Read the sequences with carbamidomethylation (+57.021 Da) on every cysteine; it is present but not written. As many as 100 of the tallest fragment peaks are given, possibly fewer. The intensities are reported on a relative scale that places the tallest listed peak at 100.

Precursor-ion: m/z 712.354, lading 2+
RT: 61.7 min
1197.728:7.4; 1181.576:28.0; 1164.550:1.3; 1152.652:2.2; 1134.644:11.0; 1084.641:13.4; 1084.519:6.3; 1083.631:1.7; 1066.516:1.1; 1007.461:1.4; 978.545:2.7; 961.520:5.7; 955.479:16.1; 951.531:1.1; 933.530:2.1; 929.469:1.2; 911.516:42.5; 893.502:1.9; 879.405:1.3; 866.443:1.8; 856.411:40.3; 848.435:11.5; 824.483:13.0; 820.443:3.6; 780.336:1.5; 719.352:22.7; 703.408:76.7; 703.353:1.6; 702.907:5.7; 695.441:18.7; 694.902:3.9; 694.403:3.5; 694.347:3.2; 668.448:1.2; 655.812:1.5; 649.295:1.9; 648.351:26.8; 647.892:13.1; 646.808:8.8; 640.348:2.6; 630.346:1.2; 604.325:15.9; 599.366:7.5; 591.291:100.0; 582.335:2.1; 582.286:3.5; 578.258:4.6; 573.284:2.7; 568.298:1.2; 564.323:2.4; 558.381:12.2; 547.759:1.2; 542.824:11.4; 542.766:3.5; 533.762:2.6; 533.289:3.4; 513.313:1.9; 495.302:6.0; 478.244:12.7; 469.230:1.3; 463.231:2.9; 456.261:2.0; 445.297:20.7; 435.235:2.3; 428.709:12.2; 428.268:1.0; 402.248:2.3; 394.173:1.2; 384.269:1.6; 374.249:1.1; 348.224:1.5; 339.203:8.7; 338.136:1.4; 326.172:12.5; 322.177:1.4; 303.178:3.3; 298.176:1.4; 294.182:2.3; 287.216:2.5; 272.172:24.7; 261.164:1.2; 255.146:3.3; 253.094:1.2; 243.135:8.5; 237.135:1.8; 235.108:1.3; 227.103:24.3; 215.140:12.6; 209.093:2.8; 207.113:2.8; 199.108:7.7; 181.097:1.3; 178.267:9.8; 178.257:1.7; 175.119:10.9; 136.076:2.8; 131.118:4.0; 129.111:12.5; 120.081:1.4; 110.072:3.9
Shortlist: {"LEPEVHDAMVQR": "confident"}
Calculated mass: 1422.6925 Da
Backbone bonds with an ion: 11 of 11
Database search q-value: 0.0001
Taxon: Rhizobium etli
Stretches of unproven order: none
Identified fragments:
591.291 y(10)++
856.411 y(7)
1181.576 y(10)
719.352 y(6)
955.479 y(8)
604.325 y(5)
478.244 y(8)++
215.140 a(2)
326.172 PEV internal
428.709 y(7)++
175.119 y(1)
646.808 y(11)-H2O++
243.135 b(2)
1084.519 y(9)
578.258 PEVHD internal
110.072 immonium H
542.766 y(9)++
582.286 y(10)-H2O++
533.289 y(4)
303.178 y(2)
463.231 PEVH internal
533.762 y(9)-H2O++
402.248 y(3)
649.295 PEVHDA internal
703.353 parent-H2O++
655.812 y(11)++
322.177 b(3)-H2O
469.230 b(4)
1164.550 y(10)-NH3
568.298 b(5)
1066.516 y(9)-H2O

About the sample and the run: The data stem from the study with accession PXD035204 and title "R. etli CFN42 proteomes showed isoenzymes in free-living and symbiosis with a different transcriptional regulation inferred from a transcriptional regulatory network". Sample origin: Rhizobium etli CFN 42. The sample: strain: CFN42; material: free-living cells; setting: free-living culture; time: 6 h growth; medium: minimal medium with ammonium chloride and succinate. Proteins were digested with trypsin. The instrument in this experiment was LTQ; ions were fragmented by HCD.